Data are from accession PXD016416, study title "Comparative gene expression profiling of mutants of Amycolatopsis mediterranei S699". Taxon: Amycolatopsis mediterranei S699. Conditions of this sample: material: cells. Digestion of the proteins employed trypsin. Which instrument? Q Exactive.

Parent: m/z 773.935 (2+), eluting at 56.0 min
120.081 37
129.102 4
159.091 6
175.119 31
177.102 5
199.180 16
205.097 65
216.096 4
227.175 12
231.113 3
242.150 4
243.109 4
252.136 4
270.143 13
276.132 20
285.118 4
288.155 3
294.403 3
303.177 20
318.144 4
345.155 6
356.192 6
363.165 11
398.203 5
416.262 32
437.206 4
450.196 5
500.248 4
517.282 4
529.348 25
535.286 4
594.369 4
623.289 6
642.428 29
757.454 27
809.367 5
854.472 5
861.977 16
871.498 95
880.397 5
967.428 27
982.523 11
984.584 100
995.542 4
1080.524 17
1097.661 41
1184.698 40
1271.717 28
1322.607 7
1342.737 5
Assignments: 120.081 = immonium F; 175.119 = y1; 177.102 = a2; 199.180 = internal LL-CO; 205.097 = b2; 216.096 = internal GAS; 227.175 = internal LL; 242.150 = internal LQ; 270.143 = internal SSL-H2O; 276.132 = b3; 288.155 = internal SSL; 303.177 = y2; 345.155 = b4-H2O; 363.165 = b4; 416.262 = y3; 450.196 = b5; 529.348 = y4; 642.428 = y5; 757.454 = y6; 854.472 = y7-NH3; 871.498 = y7; 984.584 = y8; 1097.661 = y9; 1184.698 = y10; 1271.717 = y11
Best match: FGASSLLNDLLLQR
Match confidence: very high, 99%
PTMs: none | Formula: C69H115N19O21 | Share of listed intensity explained: 80% | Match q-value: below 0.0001 | Protein match: Deoxyribose-phosphate aldolase (RAM_04500, A0A9R0NRN2) | Location: 294-307 | Species: Amycolatopsis mediterranei | Measured neutral mass: 1545.855 Da | Order not fixed by the main ion series: F1-G2